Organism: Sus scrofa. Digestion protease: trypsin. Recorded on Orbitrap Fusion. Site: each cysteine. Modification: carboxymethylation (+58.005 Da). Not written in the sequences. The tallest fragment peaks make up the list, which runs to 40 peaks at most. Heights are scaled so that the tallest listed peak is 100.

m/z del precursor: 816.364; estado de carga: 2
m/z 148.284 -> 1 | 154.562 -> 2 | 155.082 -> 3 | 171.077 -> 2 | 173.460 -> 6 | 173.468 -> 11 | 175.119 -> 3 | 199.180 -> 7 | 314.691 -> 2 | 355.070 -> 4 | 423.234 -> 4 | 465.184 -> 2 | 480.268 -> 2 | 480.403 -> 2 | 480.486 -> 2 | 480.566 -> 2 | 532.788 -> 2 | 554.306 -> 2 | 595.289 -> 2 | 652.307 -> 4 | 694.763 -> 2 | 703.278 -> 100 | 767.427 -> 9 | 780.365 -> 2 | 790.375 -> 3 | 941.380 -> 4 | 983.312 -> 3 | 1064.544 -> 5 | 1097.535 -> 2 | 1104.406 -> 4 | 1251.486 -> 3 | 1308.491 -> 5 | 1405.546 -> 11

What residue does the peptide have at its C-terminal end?
R = arginine.

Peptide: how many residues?
The peptide is 14 residues long.

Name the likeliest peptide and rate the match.
IIPGFM[Dioxidation]CQGGDFTR
Assignment confidence: 0.90
Close rivals: n/a

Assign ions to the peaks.
175.119 y1+ | 423.234 y3+ | 595.289 y5+ | 652.307 y6+ | 780.365 y7+ | 941.380 y8+ | 1104.406 y9+ | 1251.486 y10+ | 1308.491 y11+ | 1405.546 y12+ | 703.278 y12++ | 694.763 y12-NH3++ | 199.180 a2+ | 155.082 int PG

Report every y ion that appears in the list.
y1, y3, y5, y6, y7, y8, y9, y10, y11 and y12.